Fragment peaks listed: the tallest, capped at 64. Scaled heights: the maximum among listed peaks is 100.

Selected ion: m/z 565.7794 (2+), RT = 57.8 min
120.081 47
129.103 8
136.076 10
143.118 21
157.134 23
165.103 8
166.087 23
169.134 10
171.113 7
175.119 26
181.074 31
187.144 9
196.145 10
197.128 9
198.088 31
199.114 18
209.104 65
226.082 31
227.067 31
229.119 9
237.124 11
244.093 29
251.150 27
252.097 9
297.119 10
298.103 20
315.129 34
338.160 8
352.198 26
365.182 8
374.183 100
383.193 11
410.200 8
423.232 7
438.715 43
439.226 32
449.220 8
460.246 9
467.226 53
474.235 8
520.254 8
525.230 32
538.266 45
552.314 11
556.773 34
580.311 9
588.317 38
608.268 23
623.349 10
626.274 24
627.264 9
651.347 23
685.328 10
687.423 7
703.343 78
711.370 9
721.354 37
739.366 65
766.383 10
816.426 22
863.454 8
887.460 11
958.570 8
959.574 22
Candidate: QDALDTLHAF, near certain
Chemical formula: C50H75N13O17 | Explained intensity: 63% | Neutral mass: 1129.544 Da
Ions assigned:
120.081 47 F immonium
129.103 8 ?
136.076 10 ?
143.118 21 ?
157.134 23 ?
165.103 8 ?
166.087 23 y1
169.134 10 ?
171.113 7 ?
175.119 26 ?
181.074 31 ?
187.144 9 ?
196.145 10 ?
197.128 9 ?
198.088 31 ?
199.114 18 ?
209.104 65 int HA
226.082 31 b2-H2O
227.067 31 b2-NH3
229.119 9 int LD
237.124 11 y2
244.093 29 b2
251.150 27 int LH
252.097 9 ?
297.119 10 b3-H2O
298.103 20 b3-NH3
315.129 34 b3
338.160 8 ?
352.198 26 int TLH
365.182 8 ?
374.183 100 y3
383.193 11 ?
410.200 8 b4-H2O
423.232 7 int TLHA
438.715 43 b8-H2O²⁺
439.226 32 ?
449.220 8 ?
460.246 9 ?
467.226 53 int DTLH
474.235 8 b9-H2O²⁺
520.254 8 ?
525.230 32 b5-H2O
538.266 45 ?
552.314 11 ?
556.773 34 precursor-H2O²⁺
580.311 9 ?
588.317 38 y5
608.268 23 ?
623.349 10 ?
626.274 24 b6-H2O
627.264 9 b6-NH3
651.347 23 ?
685.328 10 y6-H2O
687.423 7 ?
703.343 78 y6
711.370 9 ?
721.354 37 ?
739.366 65 b7-H2O
766.383 10 ?
816.426 22 y7
863.454 8 ?
887.460 11 y8
958.570 8 ?
959.574 22 ?

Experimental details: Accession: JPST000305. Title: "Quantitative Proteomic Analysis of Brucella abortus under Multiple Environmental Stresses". Sample source (organism): Brucella abortus. Recorded for this sample: strain: 104-M; material: cells. The proteins were cleaved with trypsin. Mass spectrometer: Q Exactive.